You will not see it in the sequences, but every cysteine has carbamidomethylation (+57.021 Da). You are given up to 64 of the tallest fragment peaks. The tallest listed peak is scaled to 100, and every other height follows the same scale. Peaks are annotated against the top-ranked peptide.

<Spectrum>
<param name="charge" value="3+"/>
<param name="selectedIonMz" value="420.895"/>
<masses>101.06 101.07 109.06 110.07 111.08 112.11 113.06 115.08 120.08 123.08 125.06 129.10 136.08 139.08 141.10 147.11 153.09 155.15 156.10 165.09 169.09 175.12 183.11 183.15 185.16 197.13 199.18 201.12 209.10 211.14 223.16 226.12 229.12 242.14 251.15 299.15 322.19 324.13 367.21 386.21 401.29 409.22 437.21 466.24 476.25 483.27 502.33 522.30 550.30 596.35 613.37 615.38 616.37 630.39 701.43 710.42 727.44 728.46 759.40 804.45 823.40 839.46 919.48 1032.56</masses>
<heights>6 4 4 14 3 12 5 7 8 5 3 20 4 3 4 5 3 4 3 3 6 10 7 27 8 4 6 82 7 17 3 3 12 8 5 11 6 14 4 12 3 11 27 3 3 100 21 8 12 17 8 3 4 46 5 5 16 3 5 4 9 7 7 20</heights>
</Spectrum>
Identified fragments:
- y1, 175.12
- y4, 386.21
- y5, 483.27
- y5++, 242.14
- y6, 596.35
- y7++, 367.21
- y8, 804.45
- y9, 919.48
- y10, 1032.56
- b2, 229.12
- y5-NH3, 466.24
- a2, 201.12
- int IP-CO, 183.15
- int AH, 209.10
- int IP, 211.14
- int HI-CO, 223.16
- int HI, 251.15
- int AHI, 322.19
- int DAH, 324.13
- int LDAH, 437.21
- imm. H, 110.07
Suggested sequence: DLLDAHIPPGGR (0.99)
PTMs: none; Theoretical neutral mass: 1259.6622 Da; Intensity explained: 56%; Bonds covered: 8 of 11; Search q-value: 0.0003; Residues the ladder does not order: D1-L2, P9-G11

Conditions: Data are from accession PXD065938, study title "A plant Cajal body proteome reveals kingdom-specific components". The sample was sourced from Nicotiana benthamiana. Experimental condition: material: leaf nuclear fractions and isolated Cajal bodies; extract: fluorescence-activated sorted nuclei and particles, crosslink reversed; method: label-free, Orbitrap Exploris 480, top20 HCD; pooled peak list. Proteins were digested with trypsin. Fragment peaks have been charge-reduced to 1+ wherever their charge could be determined.